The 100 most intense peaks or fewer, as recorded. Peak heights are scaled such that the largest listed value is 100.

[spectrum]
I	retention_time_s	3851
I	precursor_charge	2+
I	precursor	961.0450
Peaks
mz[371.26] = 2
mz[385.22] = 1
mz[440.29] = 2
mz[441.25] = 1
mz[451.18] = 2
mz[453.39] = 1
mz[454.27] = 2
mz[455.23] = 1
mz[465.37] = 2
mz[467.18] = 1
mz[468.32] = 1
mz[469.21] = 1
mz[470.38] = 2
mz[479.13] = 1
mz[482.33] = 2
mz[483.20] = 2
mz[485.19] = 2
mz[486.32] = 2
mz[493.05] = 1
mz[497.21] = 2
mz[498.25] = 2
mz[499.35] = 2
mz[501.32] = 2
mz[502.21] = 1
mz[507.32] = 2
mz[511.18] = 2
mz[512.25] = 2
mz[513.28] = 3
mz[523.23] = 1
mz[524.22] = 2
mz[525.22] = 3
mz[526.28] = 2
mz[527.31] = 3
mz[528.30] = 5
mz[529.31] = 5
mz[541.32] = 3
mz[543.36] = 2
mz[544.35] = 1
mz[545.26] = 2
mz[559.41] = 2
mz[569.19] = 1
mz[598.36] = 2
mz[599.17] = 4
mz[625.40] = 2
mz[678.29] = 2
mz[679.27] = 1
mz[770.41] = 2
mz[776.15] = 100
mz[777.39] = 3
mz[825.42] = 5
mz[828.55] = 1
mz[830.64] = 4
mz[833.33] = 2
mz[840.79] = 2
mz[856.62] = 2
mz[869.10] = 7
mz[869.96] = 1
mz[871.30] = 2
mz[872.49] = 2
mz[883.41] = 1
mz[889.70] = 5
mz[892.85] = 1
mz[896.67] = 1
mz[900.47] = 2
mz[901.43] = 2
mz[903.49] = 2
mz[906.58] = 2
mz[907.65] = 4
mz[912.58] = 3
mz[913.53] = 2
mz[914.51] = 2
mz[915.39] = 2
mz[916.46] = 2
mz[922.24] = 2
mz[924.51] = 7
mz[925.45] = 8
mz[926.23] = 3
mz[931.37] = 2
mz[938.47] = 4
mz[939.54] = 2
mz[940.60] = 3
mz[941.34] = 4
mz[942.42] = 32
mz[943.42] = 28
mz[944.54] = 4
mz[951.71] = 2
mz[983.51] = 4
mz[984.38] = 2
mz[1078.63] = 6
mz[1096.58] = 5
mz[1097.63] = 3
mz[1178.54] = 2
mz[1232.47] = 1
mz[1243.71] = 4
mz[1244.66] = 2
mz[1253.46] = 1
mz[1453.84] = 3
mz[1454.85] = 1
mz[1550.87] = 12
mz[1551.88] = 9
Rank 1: AIGEPPLFLASSIFFAIK [very strong, 99%]
Precursor error: -0.3 ppm
Intensity explained: 41%
Cleavages seen: 8 of 17
Observed mass: 1920.075 Da
Residues the ladder does not order: G3-E4, P6-L7, F8-L9, S11-I13, F14-K18
Identified fragments:
| m/z | ion |
|---|---|
| 371.26 | b4 |
| 625.40 | y5 |
| 678.29 | b7 |
| 776.15 | y14++ |
| 869.10 | y16++ |
| 912.58 | y8 |
| 913.53 | y8 M+1 |
| 925.45 | y17++ |
| 938.47 | b9 |
| 939.54 | b9 M+1 |
| 983.51 | y9 |
| 984.38 | y9 M+1 |
| 1243.71 | y11 |
| 1244.66 | y11 M+1 |
| 1453.84 | y13 |
| 1454.85 | y13 M+1 |
| 1550.87 | y14 |
| 1551.88 | y14 M+1 |

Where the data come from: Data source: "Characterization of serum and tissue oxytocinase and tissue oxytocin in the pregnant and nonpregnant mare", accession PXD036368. Species sampled: Equus caballus. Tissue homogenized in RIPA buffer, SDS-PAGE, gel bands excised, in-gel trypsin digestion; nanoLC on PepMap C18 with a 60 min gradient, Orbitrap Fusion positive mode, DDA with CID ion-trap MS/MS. Proteins were proteolysed with trypsin. The experiment used Orbitrap Fusion as its mass spectrometer. Fragment masses are of low resolution, good to about 0.5 m/z.